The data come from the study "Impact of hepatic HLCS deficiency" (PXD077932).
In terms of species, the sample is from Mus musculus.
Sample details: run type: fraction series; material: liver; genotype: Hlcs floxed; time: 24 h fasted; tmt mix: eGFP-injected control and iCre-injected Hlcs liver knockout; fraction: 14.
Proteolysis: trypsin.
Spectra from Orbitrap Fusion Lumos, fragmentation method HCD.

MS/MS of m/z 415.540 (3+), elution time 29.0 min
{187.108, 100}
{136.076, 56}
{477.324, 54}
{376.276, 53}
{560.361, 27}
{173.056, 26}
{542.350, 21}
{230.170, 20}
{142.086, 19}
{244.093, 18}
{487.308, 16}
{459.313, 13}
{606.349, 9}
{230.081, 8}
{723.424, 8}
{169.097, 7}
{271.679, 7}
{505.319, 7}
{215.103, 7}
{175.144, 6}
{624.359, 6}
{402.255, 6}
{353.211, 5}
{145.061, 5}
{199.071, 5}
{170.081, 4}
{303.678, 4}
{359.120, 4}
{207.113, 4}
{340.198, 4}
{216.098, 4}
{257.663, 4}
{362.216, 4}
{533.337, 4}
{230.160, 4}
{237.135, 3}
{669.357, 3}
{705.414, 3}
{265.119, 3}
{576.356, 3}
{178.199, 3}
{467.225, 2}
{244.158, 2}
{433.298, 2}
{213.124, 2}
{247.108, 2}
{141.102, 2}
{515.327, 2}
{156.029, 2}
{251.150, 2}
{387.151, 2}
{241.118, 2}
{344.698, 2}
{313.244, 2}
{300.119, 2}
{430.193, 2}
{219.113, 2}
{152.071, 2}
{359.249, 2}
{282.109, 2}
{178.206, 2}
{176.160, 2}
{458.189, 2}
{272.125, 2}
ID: DVDGAYM[Oxidation]TK[TMT6plex], firm
PTMs: oxidation on M7 and a TMT 6/10/11-plex tag on K9
Formula: C50[13C]4H86N11[15N]O19S
Theoretical neutral mass: 1243.5957 Da
Share of listed intensity explained: 68%
Bonds covered: 6 of 8
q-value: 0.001
Marked peaks: 376.276 = y1, 477.324 = y2, 624.359 = y3, 215.103 = b2, 387.151 = b4, 458.189 = b5, 359.249 = y1-NH3, 459.313 = y2-H2O, 230.160 = y2-H2O++, 560.361 = y3-CH4SO, 606.349 = y3-H2O, 303.678 = y3-H2O++, 723.424 = y4-CH4SO, 187.108 = a2, 430.193 = a5, 145.061 = int. DG-CO, 173.056 = int. DG, 244.093 = int. DGA, 272.125 = int. VDG, 136.076 = Imm-Y, 230.170 = whole tag